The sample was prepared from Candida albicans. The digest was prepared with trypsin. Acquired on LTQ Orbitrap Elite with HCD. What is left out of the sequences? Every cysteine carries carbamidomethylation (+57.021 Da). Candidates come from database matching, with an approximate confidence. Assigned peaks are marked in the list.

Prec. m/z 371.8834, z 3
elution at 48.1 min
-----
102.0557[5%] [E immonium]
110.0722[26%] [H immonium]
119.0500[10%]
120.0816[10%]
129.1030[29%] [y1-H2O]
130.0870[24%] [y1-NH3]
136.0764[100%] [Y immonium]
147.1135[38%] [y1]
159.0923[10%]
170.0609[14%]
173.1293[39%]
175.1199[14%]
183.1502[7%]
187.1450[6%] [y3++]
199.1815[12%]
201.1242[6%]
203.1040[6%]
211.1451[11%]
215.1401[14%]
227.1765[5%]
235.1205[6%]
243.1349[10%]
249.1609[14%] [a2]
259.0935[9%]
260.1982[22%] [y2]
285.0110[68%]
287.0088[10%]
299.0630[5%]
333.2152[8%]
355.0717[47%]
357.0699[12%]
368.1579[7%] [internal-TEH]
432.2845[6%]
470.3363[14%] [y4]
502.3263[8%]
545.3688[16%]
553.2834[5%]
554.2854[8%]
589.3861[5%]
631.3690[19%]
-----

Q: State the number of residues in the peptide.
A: Number of residues: 9.

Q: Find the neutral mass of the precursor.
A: Evaluating 3 × (m/z − 1.00728) gives 1112.628 Da.

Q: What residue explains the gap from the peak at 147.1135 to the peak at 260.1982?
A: Gap 113.0847: leucine or isoleucine (L/I), residue mass 113.0841.

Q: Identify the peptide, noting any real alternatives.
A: YLTEHPLIK [firm]

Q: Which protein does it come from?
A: Succinate-semialdehyde dehydrogenase (UGA2, Q59T88), residues 241 to 249.

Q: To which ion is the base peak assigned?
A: The signal at m/z 136.0764 corresponds to Y immonium, namely the immonium ion of tyrosine.